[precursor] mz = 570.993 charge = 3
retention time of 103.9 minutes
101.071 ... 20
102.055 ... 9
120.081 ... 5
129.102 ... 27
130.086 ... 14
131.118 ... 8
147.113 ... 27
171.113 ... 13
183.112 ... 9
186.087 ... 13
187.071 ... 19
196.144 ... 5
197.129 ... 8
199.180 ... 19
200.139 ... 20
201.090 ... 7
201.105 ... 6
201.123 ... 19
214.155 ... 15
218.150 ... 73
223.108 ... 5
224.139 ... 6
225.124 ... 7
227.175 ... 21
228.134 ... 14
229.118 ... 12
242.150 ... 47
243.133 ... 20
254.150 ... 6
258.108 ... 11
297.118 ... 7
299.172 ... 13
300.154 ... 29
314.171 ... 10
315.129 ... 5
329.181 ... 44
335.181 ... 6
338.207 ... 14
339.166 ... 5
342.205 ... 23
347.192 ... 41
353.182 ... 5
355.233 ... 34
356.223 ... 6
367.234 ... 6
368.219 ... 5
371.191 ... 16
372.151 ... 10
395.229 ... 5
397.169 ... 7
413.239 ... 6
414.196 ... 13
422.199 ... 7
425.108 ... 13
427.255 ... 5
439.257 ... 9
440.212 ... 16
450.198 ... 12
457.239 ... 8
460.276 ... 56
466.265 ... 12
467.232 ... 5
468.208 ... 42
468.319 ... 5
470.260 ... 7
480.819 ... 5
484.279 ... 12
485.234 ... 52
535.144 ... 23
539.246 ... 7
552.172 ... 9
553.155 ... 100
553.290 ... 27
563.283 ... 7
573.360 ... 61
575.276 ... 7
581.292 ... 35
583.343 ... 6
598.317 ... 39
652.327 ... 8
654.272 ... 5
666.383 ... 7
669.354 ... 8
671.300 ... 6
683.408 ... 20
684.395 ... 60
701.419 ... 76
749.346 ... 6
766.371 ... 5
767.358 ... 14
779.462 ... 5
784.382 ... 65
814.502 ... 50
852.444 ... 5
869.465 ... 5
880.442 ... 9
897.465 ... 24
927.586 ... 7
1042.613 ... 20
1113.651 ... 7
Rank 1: LGEANIADIIQLLEAK (0.99)
Elemental formula: C76H131N19O25 | Monoisotopic mass: 1709.9564 Da | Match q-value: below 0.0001 | Stretches of unproven order: L1-G2
Fragment matches: 147.113 -> y(1) +K | 218.150 -> y(2) +A | 347.192 -> y(3) +E | 460.276 -> y(4) +L | 573.360 -> y(5) +L | 701.419 -> y(6) +Q | 814.502 -> y(7) +I | 927.586 -> y(8) +I | 1042.613 -> y(9) +D | 1113.651 -> y(10) +A | 171.113 -> b(2) +LG | 300.154 -> b(3) +E | 371.191 -> b(4) +A | 485.234 -> b(5) +N | 598.317 -> b(6) +I | 669.354 -> b(7) +A | 784.382 -> b(8) +D | 897.465 -> b(9) +I | 129.102 -> y(1)-H2O | 130.086 -> y(1)-NH3 | 200.139 -> y(2)-H2O | 201.123 -> y(2)-NH3 | 329.181 -> y(3)-H2O | 683.408 -> y(6)-H2O | 684.395 -> y(6)-NH3 | 342.205 -> y(6)-H2O++ | 353.182 -> b(4)-H2O | 468.208 -> b(5)-NH3 | 581.292 -> b(6)-NH3 | 652.327 -> b(7)-NH3 | 766.371 -> b(8)-H2O | 767.358 -> b(8)-NH3 | 880.442 -> b(9)-NH3 | 457.239 -> a(5) | 186.087 -> AN internal | 187.071 -> GE internal | 199.180 -> II-CO internal | 214.155 -> IQ-CO internal | 225.124 -> LE-H2O internal | 227.175 -> II internal | 228.134 -> NI internal | 229.118 -> DI internal | 242.150 -> IQ internal | 243.133 -> LE internal | 258.108 -> GEA internal | 297.118 -> EAN-H2O internal | 299.172 -> ANI internal | 314.171 -> LEA internal | 315.129 -> EAN internal | 355.233 -> IIQ internal | 372.151 -> GEAN internal | 413.239 -> IADI internal | 414.196 -> NIAD internal | 427.255 -> LLEA internal | 468.319 -> IIQL internal | 470.260 -> DIIQ internal | 484.279 -> QLLE internal | 101.071 -> immonium Q | 102.055 -> immonium E

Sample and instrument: The sample material stems from Drosophila melanogaster. The sample was digested using trypsin. Instrument: Q Exactive; fragmentation: HCD.